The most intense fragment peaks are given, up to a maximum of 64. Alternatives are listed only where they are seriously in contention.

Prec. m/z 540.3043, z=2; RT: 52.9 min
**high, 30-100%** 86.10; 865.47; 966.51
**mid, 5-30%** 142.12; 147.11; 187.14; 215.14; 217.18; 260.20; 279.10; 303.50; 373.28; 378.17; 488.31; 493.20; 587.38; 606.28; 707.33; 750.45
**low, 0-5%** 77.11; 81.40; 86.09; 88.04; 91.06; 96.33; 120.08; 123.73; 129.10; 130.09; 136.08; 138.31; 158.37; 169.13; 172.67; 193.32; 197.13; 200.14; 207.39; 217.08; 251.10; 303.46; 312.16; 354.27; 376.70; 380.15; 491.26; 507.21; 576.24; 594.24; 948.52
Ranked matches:
1. ITDYVDLLK (prob. 0.99)
Mods: none
Elemental formula: C50H82N10O16
Calculated mass: 1078.5910 Da
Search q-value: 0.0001
Protein: Alphabet, isoform E (alph, Q961C5)
Peak identities:
m/z 86.10: immonium L/I
m/z 88.04: immonium D
m/z 129.10: y1-H2O
m/z 130.09: y1-NH3
m/z 136.08: immonium Y
m/z 147.11: y1
m/z 187.14: a2
m/z 197.13: b2-H2O
m/z 215.14: b2
m/z 217.08: internal-TD
m/z 251.10: internal-DY-CO
m/z 260.20: y2
m/z 279.10: internal-DY
m/z 312.16: b3-H2O
m/z 373.28: y3
m/z 378.17: internal-DYV
m/z 380.15: internal-TDY
m/z 488.31: y4
m/z 491.26: internal-YVDL
m/z 493.20: internal-DYVD
m/z 587.38: y5
m/z 707.33: b6
m/z 750.45: y6
m/z 865.47: y7
m/z 948.52: y8-H2O
m/z 966.51: y8

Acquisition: Source organism: Drosophila melanogaster. Recorded for this sample: material: cultured cells; medium: Schneider's Drosophila medium; time: 48 h. enzyme=trypsin. Acquisition details: instrument Q Exactive HF, fragmentation HCD.